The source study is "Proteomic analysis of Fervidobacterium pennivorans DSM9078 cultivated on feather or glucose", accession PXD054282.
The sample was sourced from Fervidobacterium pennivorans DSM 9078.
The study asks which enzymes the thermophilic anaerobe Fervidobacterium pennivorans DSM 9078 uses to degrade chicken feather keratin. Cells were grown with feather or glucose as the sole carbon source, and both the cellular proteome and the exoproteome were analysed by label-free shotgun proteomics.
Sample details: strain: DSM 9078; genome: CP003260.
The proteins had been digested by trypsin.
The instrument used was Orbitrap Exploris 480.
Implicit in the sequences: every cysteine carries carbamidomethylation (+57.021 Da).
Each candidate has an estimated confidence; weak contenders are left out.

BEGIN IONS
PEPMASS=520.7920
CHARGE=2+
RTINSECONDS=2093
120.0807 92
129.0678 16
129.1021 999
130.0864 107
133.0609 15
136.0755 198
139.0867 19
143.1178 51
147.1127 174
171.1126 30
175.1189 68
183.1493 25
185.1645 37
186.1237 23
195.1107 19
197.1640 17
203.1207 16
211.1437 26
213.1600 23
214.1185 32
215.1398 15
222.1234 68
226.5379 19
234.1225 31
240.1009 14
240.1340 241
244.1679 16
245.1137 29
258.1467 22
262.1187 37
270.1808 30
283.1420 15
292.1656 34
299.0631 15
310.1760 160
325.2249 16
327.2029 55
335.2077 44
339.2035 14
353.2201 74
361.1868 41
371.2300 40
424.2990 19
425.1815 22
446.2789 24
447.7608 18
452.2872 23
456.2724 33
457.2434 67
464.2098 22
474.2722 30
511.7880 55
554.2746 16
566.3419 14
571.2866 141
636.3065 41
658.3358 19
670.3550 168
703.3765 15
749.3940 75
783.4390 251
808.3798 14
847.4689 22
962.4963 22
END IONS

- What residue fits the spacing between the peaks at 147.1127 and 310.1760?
  Spacing 163.0633 -> tyrosine (Y), residue mass 163.0633.

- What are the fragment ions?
  y1 +K = 147.1127 | y2 +Y = 310.1760 | y3 +F = 457.2434 | y4 +N = 571.2866 | y5 +V = 670.3550 | y6 +L = 783.4390 | y7^2 +K = 456.2724 | b2 +EK = 258.1467 | b3 +L = 371.2300 | y1-H2O = 129.1021 | y1-NH3 = 130.0864 | y2-H2O = 292.1656 | y7-NH3^2 = 447.7608 | b2-H2O = 240.1340 | b3-H2O = 353.2201 | b4-H2O = 452.2872 | prec-H2O^2 = 511.7880 | LV-CO internal = 185.1645 | VN-CO internal = 186.1237 | LV internal = 213.1600 | VN internal = 214.1185 | NF-CO internal = 234.1225 | NF internal = 262.1187 | LVN internal = 327.2029 | VNF internal = 361.1868 | NFY internal = 425.1815 | LVNF internal = 474.2722 | immonium F = 120.0807 | immonium Y = 136.0755

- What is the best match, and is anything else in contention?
  EKLVNFYK
Confidence: 99%